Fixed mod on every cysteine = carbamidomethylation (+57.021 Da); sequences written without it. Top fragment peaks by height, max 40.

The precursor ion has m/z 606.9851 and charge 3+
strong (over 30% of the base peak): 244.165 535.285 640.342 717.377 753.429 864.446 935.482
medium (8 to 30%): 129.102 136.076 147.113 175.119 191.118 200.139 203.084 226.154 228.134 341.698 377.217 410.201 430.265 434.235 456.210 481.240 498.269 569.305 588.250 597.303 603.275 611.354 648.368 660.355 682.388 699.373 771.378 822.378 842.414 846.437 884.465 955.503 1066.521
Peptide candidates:
#1 IGGAQAIAAMAFGTESVPK - 99%
Matched intensity: 69%; Order not shown by the fragments: I1-G3, A4-A6, T14-E15, S16-V17
Ions assigned:
* 129.10 = y1-18
* 147.11 = y1
* 200.14 = a3
* 203.08 = AM internal
* 226.15 = y2-18
* 228.13 = b3
* 244.17 = y2
* 410.20 = b5-17
* 430.27 = y4
* 481.24 = b6-17
* 498.27 = b6
* 611.35 = b7
* 660.36 = y6
* 682.39 = b8
* 699.37 = y7-18
* 717.38 = y7
* 753.43 = b9
* 846.44 = y8-18
* 864.45 = y8
* 884.47 = b10
* 935.48 = y9
* 955.50 = b11
* 1066.52 = y10

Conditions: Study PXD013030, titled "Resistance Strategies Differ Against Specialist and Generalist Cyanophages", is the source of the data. Conditions of this sample: organism: Synechococcus; treatment: uninfected. Digestion: trypsin. Acquisition: HCD on Q Exactive.